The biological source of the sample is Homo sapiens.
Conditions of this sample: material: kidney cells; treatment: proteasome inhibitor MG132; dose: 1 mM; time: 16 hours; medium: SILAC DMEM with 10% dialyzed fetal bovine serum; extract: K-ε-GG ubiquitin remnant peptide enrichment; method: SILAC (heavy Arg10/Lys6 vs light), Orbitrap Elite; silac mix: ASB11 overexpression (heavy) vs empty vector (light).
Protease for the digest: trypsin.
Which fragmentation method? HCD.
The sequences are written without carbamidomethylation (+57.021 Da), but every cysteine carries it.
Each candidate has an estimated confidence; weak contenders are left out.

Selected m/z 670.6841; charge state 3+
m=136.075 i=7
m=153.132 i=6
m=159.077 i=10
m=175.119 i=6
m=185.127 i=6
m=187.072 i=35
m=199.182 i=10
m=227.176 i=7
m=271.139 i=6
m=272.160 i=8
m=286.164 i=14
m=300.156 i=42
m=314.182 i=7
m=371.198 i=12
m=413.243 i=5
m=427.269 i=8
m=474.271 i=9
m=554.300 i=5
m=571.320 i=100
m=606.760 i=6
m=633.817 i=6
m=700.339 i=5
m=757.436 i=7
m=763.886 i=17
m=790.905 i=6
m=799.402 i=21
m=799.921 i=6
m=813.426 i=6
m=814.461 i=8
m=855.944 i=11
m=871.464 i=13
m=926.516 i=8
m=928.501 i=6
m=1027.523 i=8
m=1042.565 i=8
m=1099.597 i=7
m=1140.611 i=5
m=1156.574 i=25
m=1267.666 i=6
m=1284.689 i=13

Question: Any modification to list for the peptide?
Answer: Yes; a diglycine remnant of ubiquitin on K6.

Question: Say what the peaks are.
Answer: y1 = 175.12; y4 = 474.27; y5 = 571.32; y5 2+ = 286.16; y7 = 757.44; y8 = 814.46; y9 = 871.46; y10 = 928.50; y14 = 1156.57; y16 2+ = 763.89; y17 2+ = 799.40; y18 2+ = 855.94; b2 = 187.07; b3 = 300.16; b4 = 413.24; y5-NH3 = 554.30; y15-H2O 2+ = 633.82; y17-NH3 2+ = 790.91; a2 = 159.08; a3 = 272.16; internal IA = 185.13; internal II-CO = 199.18; internal II = 227.18; internal AK[+114.0429] = 314.18; internal IAK[+114.0429] = 427.27

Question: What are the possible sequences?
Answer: GEIIAK[+114.0429]QGGGGGGGSVPGIER, 99%

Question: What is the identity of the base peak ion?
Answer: m/z 571.320 is labelled y5, which refers to the last 5 residues (PGIER), charge 1+.

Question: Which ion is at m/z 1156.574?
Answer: The ion observed at m/z 1156.574 is y14. It represents the last 14 residues (GGGGGGGSVPGIER), charge 1+.

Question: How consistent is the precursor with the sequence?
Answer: Theoretical m/z 670.6836; mass error +0.7 ppm.

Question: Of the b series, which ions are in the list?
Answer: b2, b3 and b4.